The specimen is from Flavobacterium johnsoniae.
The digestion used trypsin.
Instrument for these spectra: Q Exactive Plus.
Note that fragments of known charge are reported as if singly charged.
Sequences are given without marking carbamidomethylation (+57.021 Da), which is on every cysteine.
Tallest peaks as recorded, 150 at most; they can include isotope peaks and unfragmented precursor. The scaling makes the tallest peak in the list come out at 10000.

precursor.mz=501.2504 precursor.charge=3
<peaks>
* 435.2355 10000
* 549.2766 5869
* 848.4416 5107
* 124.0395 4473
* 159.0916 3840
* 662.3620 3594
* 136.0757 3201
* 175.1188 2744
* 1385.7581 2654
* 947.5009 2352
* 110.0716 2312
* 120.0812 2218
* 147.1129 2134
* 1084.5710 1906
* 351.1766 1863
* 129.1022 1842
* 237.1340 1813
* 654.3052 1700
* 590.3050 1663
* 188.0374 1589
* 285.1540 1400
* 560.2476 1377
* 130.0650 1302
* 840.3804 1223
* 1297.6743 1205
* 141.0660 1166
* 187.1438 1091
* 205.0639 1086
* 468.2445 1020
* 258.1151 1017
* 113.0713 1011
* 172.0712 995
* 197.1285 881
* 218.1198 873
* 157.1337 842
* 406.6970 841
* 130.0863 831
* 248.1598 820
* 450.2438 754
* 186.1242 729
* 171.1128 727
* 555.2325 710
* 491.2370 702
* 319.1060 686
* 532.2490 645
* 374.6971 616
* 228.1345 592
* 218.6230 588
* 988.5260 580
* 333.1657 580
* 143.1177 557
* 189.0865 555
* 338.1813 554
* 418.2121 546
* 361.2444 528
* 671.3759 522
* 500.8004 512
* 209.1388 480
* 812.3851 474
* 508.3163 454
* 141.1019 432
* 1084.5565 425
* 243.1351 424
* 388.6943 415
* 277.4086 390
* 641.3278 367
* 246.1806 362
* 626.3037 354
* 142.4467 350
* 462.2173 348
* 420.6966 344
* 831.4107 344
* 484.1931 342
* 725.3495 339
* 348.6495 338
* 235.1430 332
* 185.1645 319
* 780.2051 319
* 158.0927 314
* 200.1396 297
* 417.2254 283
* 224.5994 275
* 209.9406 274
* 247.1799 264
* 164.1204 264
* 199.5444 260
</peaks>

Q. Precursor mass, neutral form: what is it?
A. Computed: 1500.729 Da. Method: (m/z − 1.00728) × 3.

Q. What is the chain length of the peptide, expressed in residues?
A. It contains 12 residues.

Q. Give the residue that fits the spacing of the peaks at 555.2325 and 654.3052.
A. The separation is 99.0727, consistent with valine (V) at residue mass 99.0684.

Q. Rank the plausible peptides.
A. GM(+15.99)NVHVWLNPYR (99%)

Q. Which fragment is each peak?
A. y3 at 435.2355; y4 at 549.2766; y6 at 848.4416; imm. W at 159.0916; y5 at 662.3620; imm. Y at 136.0757; y1 at 175.1188; y7 at 947.5009; imm. H at 110.0716; y8 at 1084.5710; int(NVH) at 351.1766; int(VH) at 237.1340; b6 at 654.3052; b6-64 at 590.3050; b7 at 840.3804; y10 at 1297.6743; b2-64 at 141.0660; b2 at 205.0639; y3^2 at 218.1198; int(NVHV) at 450.2438; b5 at 555.2325; b5-64 at 491.2370; b3 at 319.1060; y4-17 at 532.2490; int(LN) at 228.1345; y2 at 338.1813; y3-17 at 418.2121; int(VH-28) at 209.1388; a7 at 812.3851; a6 at 626.3037; b7^2 at 420.6966; y6-17 at 831.4107; y1-17 at 158.0927; int(LN-28) at 200.1396; y3-18 at 417.2254

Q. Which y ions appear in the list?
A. y1, y2, y3, y4, y5, y6, y7, y8 and y10.

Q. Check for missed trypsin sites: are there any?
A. No missed sites.

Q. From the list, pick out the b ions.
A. b2, b3, b5, b6 and b7.

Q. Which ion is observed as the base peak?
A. m/z 435.2355 is due to y3, that is, the last 3 residues (PYR), charge 1+.